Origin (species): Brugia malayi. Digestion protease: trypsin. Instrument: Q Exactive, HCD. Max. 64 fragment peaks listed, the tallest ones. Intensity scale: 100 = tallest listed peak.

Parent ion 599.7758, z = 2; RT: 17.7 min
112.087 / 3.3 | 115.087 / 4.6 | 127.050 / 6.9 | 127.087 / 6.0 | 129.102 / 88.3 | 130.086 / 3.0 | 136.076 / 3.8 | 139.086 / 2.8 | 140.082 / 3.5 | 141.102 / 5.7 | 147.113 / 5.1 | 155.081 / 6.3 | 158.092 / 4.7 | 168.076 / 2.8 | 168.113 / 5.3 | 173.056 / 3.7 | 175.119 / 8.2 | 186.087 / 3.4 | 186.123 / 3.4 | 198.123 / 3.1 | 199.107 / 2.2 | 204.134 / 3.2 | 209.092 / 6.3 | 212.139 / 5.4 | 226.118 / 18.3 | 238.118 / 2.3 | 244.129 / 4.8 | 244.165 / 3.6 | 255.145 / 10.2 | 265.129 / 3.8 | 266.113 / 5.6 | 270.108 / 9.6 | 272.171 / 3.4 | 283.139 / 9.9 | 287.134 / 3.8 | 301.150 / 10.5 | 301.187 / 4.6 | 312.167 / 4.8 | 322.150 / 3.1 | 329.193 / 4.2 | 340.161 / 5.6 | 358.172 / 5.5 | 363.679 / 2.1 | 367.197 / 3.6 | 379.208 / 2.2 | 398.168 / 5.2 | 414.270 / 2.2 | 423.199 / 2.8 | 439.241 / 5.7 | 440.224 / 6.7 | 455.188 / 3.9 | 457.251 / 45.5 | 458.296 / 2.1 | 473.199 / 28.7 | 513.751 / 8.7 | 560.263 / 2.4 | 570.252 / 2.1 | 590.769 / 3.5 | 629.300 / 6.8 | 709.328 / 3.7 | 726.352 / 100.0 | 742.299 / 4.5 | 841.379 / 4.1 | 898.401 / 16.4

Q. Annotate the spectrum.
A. immonium R-NH3 (112.087) | int PG-CO (127.087) | int PG (155.081) | y1-NH3 (158.092) | b2 (173.056) | y1 (175.119) | int QG (186.087) | int KG (186.123) | int DK (244.129) | y2-NH3 (255.145) | int GDP (270.108) | y2 (272.171) | b3-H2O (283.139) | b3 (301.150) | y3-NH3 (312.167) | y3 (329.193) | b4-H2O (340.161) | b4 (358.172) | y7^2+ (363.679) | int PGDQ (398.168) | y4-H2O (439.241) | y4-NH3 (440.224) | b5-H2O (455.188) | y4 (457.251) | b5 (473.199) | y10^2+ (513.751) | b6 (570.252) | p-H2O^2+ (590.769) | y6 (629.300) | y7-NH3 (709.328) | y7 (726.352) | b8 (742.299) | y8 (841.379) | y9 (898.401)

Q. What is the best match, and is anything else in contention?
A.
- GDKGDPGDQGPR - 0.99

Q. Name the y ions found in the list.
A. y1, y2, y3, y4, y6, y7, y8, y9 and y10.

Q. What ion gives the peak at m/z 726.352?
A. It is y7 at m/z 726.352: the last 7 residues (PGDQGPR), charge 1+.